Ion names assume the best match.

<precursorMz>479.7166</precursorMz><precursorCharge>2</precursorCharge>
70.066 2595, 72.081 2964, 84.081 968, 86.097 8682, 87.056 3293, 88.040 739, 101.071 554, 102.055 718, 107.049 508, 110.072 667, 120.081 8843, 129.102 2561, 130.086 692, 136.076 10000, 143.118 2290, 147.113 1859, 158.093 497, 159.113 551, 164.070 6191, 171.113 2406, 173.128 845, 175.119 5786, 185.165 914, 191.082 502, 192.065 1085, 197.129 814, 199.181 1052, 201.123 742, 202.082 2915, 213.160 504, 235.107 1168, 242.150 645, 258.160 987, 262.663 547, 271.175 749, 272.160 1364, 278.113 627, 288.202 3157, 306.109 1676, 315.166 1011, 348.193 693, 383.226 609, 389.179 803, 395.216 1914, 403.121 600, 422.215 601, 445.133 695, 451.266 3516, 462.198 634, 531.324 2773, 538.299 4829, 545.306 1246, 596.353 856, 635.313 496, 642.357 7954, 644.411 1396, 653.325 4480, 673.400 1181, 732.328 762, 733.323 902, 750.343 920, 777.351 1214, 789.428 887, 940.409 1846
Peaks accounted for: 175.119 is y1 +R; 288.202 is y2 +L; 451.266 is y3 +Y; 538.299 is y4 +S; 653.325 is y5 +D; 192.065 is b1 +[Formyl]-Y; 306.109 is b2 +N; 158.093 is y1-17; 271.175 is y2-17; 635.313 is y5-18; 750.343 is y6-17; 403.121 is b3-18; 164.070 is a1; 278.113 is a2; 86.097 is Imm-L/I; 87.056 is Imm-N; 88.040 is Imm-D; 136.076 is Imm-Y
Ranking:
- [Formyl]-YNDSYLR (90%)
Mods: formylation on the N-terminus | Elemental formula: C42H59N11O15 | Calculated monoisotopic mass: 957.4192 Da | Precursor mass error: -0.6 ppm | Share of listed intensity explained: 45% | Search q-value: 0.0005

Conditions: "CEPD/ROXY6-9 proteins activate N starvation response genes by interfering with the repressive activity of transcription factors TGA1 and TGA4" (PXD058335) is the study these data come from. The sample derives from Arabidopsis thaliana. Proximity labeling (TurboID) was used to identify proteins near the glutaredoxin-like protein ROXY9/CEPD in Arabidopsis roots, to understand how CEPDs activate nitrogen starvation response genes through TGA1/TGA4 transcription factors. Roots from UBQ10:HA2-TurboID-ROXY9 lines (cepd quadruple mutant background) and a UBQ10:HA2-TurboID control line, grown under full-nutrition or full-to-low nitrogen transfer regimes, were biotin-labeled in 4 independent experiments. The sample: strain: Col-0; material: root; treatment: biotin 150 µM, 1 h; extract: streptavidin pull-down of biotinylated proteins. Digested with trypsin. The instrument used was Q Exactive HF. Fragments with a clear isotope pattern were recalculated as singly charged ions.